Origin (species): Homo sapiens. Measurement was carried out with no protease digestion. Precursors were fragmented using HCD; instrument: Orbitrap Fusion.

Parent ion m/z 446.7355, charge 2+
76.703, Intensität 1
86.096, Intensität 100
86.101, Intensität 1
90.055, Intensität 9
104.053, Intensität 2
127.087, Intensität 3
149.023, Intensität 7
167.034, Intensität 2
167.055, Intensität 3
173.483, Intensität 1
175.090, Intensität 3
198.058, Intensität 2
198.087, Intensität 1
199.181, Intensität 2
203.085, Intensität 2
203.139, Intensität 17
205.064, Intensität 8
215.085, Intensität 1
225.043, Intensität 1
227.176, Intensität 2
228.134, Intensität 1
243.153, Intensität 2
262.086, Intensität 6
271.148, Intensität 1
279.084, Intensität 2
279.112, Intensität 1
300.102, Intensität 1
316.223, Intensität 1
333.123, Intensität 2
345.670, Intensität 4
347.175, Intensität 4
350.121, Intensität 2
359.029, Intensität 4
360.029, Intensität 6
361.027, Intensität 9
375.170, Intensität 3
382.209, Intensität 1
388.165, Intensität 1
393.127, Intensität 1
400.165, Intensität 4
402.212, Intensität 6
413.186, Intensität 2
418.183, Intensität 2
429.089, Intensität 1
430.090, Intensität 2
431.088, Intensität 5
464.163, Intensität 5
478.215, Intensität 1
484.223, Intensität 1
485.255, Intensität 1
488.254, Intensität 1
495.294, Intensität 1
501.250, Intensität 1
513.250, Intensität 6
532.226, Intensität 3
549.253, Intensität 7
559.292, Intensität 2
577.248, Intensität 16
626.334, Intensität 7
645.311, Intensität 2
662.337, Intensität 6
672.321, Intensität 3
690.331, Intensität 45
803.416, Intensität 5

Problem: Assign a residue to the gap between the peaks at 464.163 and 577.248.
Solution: Gap 113.085: leucine or isoleucine (L/I), residue mass 113.084.

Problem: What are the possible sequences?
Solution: AMM[Oxidation]GGILLA (highly likely)

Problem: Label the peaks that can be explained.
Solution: 86.096 Imm-L/I | 90.055 y1 | 104.053 Imm-M | 175.090 a2 | 199.181 int IL-CO | 203.085 b2 | 203.139 y2 | 205.064 int M[Oxidation]G | 227.176 int IL | 228.134 int GGI | 262.086 int M[Oxidation]GG | 279.084 int MM[Oxidation] | 316.223 y3 | 350.121 b3 | 375.170 int M[Oxidation]GGI | 393.127 int MM[Oxidation]GG | 400.165 b5-CH4SO | 464.163 b5 | 513.250 b6-CH4SO | 549.253 a6 | 577.248 b6 | 626.334 b7-CH4SO | 662.337 a7 | 672.321 b7-H2O | 690.331 b7 | 803.416 b8

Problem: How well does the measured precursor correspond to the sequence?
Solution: The m/z should be 446.7352 in theory, so the error is +0.7 ppm.

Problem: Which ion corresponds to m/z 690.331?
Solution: At m/z 690.331: b7, corresponding to the first 7 residues (AMMGGIL), charge 1+.

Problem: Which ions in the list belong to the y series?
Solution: y1, y2 and y3.